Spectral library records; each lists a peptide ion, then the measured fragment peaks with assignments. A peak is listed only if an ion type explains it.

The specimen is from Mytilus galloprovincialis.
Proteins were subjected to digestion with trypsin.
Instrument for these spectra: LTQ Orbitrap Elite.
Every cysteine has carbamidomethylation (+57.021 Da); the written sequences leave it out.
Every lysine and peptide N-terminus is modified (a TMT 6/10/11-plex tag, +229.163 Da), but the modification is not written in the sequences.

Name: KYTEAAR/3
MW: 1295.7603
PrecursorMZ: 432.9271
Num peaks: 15
112.087 13 imm(R-NH3)
136.076 28 imm(Y)
158.093 37 y(1)-NH3
175.119 100 y(1)
229.130 13 y(2)-NH3
230.170 90 cleaved tag
246.157 12 y(2)
300.167 10 y(3)-NH3
317.193 38 y(3)
426.273 6 b(3)^2
446.237 13 y(4)
490.797 7 b(4)^2
547.284 22 y(5)
587.431 6 b(1)
710.346 43 y(6)
Confidence: 0.99